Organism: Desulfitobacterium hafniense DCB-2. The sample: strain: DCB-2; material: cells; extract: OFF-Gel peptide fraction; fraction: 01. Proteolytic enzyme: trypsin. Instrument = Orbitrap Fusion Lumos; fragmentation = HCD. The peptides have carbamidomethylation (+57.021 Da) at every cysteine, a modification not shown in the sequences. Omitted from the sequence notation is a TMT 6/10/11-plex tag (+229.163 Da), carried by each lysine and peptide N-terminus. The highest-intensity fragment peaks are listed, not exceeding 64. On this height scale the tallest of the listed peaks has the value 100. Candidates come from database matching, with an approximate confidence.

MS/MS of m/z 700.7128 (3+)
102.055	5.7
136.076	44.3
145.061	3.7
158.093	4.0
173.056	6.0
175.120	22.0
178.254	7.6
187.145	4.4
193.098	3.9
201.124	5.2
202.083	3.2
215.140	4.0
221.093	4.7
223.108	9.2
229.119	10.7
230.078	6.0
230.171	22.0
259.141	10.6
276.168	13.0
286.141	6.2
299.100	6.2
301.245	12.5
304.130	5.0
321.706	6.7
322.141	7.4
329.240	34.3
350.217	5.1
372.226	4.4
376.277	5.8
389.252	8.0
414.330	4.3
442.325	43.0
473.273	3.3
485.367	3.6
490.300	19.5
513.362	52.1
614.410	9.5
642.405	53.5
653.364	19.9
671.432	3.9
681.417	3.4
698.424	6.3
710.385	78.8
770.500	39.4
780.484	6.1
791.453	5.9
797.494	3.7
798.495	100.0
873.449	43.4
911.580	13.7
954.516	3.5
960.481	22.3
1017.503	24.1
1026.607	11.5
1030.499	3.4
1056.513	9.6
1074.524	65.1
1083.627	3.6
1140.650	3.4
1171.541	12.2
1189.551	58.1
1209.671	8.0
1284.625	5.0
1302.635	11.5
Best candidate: VLAEGVLDGGSYGYTLTR
Match confidence: 99%
Modifications: only the fixed ones | Monoisotopic mass: 2099.1102 Da | Mass error: +3.0 ppm | Cleavages seen: 16 of 17 | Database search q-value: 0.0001 | From protein: Aminotransferase class I and II (Dhaf_3098, B8G060) | Organism: Desulfitobacterium hafniense | Precursor neutral mass: 2099.117 Da
Annotated peaks:
102.055	5.7 immonium E
136.076	44.3 immonium Y
145.061	3.7 internal GS
158.093	4.0 y(1)-NH3
173.056	6.0 internal DG
175.120	22.0 y(1)
178.254	7.6 unassigned
187.145	4.4 internal TL-CO
193.098	3.9 internal YG-CO
201.124	5.2 internal LD-CO
202.083	3.2 internal GGS
215.140	4.0 internal TL
221.093	4.7 internal YG
223.108	9.2 unassigned
229.119	10.7 internal LD
230.078	6.0 internal DGG
230.171	22.0 tag ion
259.141	10.6 y(2)-NH3
276.168	13.0 y(2)
286.141	6.2 internal EGV
299.100	6.2 unassigned
301.245	12.5 a(1)
304.130	5.0 internal GYT-H2O
321.706	6.7 unassigned
322.141	7.4 internal GYT
329.240	34.3 b(1)
350.217	5.1 unassigned
372.226	4.4 y(3)-NH3
376.277	5.8 unassigned
389.252	8.0 y(3)
414.330	4.3 a(2)
442.325	43.0 b(2)
473.273	3.3 y(4)-NH3
485.367	3.6 a(3)
490.300	19.5 y(4)
513.362	52.1 b(3)
614.410	9.5 a(4)
642.405	53.5 b(4)
653.364	19.9 y(5)
671.432	3.9 unassigned
681.417	3.4 b(5)-H2O
698.424	6.3 unassigned
710.385	78.8 y(6)
770.500	39.4 a(6)
780.484	6.1 b(6)-H2O
791.453	5.9 unassigned
797.494	3.7 unassigned
798.495	100.0 b(6)
873.449	43.4 y(7)
911.580	13.7 b(7)
954.516	3.5 unassigned
960.481	22.3 y(8)
1017.503	24.1 y(9)
1026.607	11.5 b(8)
1030.499	3.4 unassigned
1056.513	9.6 y(10)-H2O
1074.524	65.1 y(10)
1083.627	3.6 b(9)
1140.650	3.4 b(10)
1171.541	12.2 y(11)-H2O
1189.551	58.1 y(11)
1209.671	8.0 b(11)-H2O
1284.625	5.0 y(12)-H2O
1302.635	11.5 y(12)